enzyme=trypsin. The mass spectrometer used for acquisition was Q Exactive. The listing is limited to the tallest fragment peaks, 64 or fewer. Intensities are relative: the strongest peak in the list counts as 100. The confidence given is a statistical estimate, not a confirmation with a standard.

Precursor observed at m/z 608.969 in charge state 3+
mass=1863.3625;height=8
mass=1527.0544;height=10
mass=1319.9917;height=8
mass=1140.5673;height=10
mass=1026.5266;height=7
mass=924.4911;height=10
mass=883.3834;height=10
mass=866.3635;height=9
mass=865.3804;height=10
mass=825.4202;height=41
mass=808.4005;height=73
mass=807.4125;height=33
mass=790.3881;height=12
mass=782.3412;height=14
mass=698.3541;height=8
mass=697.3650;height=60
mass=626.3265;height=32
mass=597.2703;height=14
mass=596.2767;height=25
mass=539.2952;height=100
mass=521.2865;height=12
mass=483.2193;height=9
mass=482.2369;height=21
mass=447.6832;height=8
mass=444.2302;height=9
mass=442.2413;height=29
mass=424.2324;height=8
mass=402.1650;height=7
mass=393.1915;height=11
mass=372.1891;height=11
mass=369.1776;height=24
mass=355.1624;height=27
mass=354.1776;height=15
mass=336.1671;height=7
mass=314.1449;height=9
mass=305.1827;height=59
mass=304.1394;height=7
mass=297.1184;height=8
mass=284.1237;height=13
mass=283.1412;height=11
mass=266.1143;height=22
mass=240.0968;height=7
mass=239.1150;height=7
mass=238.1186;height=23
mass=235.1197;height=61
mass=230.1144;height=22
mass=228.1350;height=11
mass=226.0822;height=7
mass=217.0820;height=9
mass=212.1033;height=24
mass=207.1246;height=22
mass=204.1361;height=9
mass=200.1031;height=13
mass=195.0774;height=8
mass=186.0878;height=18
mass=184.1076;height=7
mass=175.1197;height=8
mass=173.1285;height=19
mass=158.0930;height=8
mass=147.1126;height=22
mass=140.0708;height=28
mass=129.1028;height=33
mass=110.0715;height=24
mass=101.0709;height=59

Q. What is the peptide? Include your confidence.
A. QTAAQNADTVQASPHTGK
How sure: very strong
Lower-ranked matches: none close

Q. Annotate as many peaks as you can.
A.
- a1, 101.0709
- Imm-H, 110.0715
- y1-18, 129.1028
- y1, 147.1126
- internal NA-28, 158.0930
- internal NA, 186.0878
- internal AQ, 200.1031
- y2, 204.1361
- internal PH-28, 207.1246
- b2-18, 212.1033
- internal DT, 217.0820
- internal VQ, 228.1350
- b2, 230.1144
- internal PH, 235.1197
- internal HT, 239.1150
- b3-18, 283.1412
- b3-17, 284.1237
- y3, 305.1827
- internal AQN, 314.1449
- internal PHT, 336.1671
- b4-18, 354.1776
- b4-17, 355.1624
- b4, 372.1891
- internal ASPH, 393.1915
- internal NADT, 402.1650
- y4-18, 424.2324
- y4, 442.2413
- b5-18, 482.2369
- b5-17, 483.2193
- y5-18, 521.2865
- y5, 539.2952
- b6-18, 596.2767
- b6-17, 597.2703
- y6, 626.3265
- y7, 697.3650
- b8-18, 782.3412
- y8-18, 807.4125
- y8-17, 808.4005
- y8, 825.4202
- y9, 924.4911
- y11, 1140.5673

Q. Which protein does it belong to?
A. Uncharacterized protein (HMPREF9195_00382, A0AA87TFM0, Treponema medium), residues 67 to 84.

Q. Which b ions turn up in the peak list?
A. b2 and b4.

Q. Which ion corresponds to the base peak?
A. The identity of the m/z 539.2952 peak is y5: the last 5 residues (PHTGK), charge 1+.